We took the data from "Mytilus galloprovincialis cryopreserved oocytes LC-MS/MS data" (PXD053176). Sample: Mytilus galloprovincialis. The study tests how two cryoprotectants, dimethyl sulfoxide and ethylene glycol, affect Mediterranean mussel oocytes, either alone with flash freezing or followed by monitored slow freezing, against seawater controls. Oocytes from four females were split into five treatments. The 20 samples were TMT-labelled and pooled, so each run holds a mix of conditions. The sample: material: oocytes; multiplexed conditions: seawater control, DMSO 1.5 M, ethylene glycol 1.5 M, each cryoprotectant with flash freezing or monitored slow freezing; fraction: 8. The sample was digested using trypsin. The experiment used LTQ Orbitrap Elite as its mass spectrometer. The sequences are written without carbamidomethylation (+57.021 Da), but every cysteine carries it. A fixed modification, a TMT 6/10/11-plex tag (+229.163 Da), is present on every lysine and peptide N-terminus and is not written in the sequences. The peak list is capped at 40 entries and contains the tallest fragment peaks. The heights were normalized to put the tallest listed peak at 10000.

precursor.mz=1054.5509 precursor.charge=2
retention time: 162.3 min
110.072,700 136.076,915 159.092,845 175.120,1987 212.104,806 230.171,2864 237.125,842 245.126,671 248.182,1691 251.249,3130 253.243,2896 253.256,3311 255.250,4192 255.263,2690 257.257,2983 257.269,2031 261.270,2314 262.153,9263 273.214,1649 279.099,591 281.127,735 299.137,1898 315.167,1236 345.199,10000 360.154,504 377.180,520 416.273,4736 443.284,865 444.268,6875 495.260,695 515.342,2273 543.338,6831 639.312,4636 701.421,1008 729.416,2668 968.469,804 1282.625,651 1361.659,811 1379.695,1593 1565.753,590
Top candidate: DVVWPNSITIDYVDSR
Confidence in the match: 0.99
Modified residues: only the fixed ones
Chemical formula: C92[13C]4H147N22[15N]O30
Bond coverage: 10 of 15
Observed mass: 2107.087 Da
What each peak is: y1 at 175.120 | y2 at 262.153 | y3 at 377.180 | y5 at 639.312 | y8 at 968.469 | y11 at 1282.625 | y12 at 1379.695 | b1 at 345.199 | b2 at 444.268 | b3 at 543.338 | b4 at 729.416 | y2-NH3 at 245.126 | y3-NH3 at 360.154 | a2 at 416.273 | a3 at 515.342 | a4 at 701.421 | int PN at 212.104 | int DY at 279.099 | int PNS-H2O at 281.127 | int PNS at 299.137 | int NSI at 315.167 | immonium Y at 136.076 | immonium W at 159.092 | whole tag at 230.171